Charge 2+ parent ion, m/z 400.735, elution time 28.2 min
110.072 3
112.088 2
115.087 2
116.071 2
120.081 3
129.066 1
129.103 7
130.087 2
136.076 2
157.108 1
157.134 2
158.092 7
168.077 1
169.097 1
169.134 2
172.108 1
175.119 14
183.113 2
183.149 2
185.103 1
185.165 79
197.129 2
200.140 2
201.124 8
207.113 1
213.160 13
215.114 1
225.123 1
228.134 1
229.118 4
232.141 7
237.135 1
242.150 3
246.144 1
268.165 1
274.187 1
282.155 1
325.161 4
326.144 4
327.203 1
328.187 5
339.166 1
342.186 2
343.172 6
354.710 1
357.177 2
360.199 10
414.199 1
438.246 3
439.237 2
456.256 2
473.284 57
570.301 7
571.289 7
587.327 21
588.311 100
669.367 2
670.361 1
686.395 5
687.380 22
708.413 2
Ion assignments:
y1 +R 175.119
y2 +G 232.141
y3 +Q 360.199
y4 +L 473.284
y5 +N[+0.9840] 588.311
y6 +V 687.380
b2 +IV 213.160
b3 +N[+0.9840] 328.187
y1-H2O 157.108
y1-NH3 158.092
y2-NH3 215.114
y3-H2O 342.186
y3-NH3 343.172
y4-NH3 456.256
y5-NH3 571.289
a2 185.165
internal N[+0.9840]L-CO 201.124
internal N[+0.9840]L 229.118
internal LQ 242.150
internal N[+0.9840]LQ 357.177
internal N[+0.9840]LQG 414.199
Imm-R-NH3 112.088
Leading candidate: IVN[+0.9840]LQGR
ID confidence: 0.99
Modified residues: deamidation on N3
Explained intensity: 77%
Observed mass: 799.455 Da
Stretches of unproven order: none

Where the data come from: The specimen is from Homo sapiens. Proteolysis: trypsin. Peptides were fragmented with HCD.